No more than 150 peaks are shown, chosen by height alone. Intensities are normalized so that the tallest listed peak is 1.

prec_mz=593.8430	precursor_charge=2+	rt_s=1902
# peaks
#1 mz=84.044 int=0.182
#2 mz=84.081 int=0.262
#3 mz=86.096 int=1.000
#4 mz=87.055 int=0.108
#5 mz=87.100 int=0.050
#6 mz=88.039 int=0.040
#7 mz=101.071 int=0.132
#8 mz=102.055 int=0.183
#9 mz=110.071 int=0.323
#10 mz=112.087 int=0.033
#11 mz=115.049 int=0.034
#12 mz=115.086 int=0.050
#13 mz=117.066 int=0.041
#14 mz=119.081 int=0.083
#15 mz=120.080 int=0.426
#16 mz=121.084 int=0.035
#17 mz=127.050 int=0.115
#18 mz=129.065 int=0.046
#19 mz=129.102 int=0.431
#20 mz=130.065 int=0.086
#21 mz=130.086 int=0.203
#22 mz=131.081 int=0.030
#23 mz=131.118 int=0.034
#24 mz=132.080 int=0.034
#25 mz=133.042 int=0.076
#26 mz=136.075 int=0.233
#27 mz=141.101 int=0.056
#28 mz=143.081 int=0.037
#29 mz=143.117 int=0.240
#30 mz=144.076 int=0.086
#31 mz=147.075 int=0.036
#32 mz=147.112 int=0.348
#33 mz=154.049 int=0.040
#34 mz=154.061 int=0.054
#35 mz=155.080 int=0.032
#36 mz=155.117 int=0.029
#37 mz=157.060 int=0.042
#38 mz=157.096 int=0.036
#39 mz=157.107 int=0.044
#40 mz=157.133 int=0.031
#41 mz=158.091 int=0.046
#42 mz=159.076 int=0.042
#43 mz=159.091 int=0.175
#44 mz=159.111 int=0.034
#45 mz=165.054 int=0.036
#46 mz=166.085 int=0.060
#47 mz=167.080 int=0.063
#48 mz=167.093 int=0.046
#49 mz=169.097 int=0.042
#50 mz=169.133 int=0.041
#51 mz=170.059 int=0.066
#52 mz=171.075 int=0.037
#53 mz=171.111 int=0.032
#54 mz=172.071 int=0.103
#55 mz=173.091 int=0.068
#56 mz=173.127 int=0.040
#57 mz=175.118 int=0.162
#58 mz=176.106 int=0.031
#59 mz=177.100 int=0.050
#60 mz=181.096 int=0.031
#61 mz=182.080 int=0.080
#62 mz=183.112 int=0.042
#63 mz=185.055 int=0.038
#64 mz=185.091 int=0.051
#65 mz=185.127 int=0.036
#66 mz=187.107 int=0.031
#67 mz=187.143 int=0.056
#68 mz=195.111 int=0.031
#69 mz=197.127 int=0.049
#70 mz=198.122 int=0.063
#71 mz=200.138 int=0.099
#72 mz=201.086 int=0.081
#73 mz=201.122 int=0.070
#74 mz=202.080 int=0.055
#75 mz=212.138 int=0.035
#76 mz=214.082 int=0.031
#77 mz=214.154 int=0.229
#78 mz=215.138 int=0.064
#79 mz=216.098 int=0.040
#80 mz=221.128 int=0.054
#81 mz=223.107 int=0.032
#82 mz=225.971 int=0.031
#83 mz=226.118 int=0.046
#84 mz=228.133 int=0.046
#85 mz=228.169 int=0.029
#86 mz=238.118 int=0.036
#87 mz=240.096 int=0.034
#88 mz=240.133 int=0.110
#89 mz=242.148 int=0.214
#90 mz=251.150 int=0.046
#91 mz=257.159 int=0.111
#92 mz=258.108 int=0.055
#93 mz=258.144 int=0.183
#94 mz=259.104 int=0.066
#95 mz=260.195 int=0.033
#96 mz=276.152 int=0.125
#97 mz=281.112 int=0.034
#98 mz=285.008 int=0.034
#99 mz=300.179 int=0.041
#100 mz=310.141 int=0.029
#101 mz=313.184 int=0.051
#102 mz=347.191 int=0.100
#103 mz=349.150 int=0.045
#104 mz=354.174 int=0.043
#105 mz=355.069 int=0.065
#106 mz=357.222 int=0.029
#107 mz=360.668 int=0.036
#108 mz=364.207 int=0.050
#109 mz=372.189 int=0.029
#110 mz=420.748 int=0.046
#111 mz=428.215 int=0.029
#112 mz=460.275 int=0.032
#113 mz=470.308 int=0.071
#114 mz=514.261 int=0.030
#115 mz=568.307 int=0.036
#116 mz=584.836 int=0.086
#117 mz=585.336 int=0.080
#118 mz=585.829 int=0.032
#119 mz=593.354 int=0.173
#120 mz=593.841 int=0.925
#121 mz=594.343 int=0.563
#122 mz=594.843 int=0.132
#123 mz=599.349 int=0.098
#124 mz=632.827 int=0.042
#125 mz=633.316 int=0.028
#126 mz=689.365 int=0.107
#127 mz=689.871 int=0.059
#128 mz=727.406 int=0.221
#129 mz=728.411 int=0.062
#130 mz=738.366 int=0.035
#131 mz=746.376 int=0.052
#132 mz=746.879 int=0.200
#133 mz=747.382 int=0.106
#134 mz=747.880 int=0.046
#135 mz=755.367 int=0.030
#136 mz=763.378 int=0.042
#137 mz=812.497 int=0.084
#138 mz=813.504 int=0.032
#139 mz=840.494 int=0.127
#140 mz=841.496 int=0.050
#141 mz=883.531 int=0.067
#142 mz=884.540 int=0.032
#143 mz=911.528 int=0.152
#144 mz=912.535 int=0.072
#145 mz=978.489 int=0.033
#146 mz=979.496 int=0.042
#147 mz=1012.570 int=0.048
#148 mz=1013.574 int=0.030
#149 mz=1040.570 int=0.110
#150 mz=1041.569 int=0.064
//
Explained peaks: 84.044 E-H2O immonium; 84.081 K-NH3 immonium; 86.096 L/I immonium; 87.100 L/I immonium+i; 101.071 Q immonium; 102.055 E immonium; 112.087 R-NH3 immonium; 129.102 y1-H2O; 130.086 y1-NH3; 147.112 y1; 258.144 y2-H2O; 276.152 y2; 300.179 b5(2+); 313.184 int. QLA; 347.191 y3; 357.222 b3; 364.207 b6(2+); 420.748 b7(2+); 460.275 y4; 470.308 b4; 584.836 p-H2O(2+); 585.336 p-H2O(2+)+i; 593.841 p(2+); 594.343 p(2+)+i; 594.843 p(2+)+2i; 599.349 b5; 727.406 b6; 728.411 b6+i; 812.497 a7; 813.504 a7+i; 840.494 b7; 841.496 b7+i; 883.531 a8; 884.540 a8+i; 911.528 b8; 912.535 b8+i; 1012.570 y9-H2O; 1013.574 y9-H2O+i; 1040.570 b9; 1041.569 b9+i
Best hit: RSILEQLAEK
Estimated confidence: almost certain
Competing matches: none close
Mods: none
Calculated monoisotopic mass: 1185.6717 Da
Bonds covered: 7 of 9
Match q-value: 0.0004
Protein match: Multifunctional protein CAD (CAD, P27708)
Location: 1378-1387
Precursor neutral mass: 1185.671 Da

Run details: This sample is of Homo sapiens origin. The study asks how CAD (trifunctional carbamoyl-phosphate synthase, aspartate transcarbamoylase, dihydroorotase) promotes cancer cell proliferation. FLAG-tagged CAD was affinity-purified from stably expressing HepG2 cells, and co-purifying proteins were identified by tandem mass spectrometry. Proteolysis: trypsin. Instrument: Q Exactive, HCD.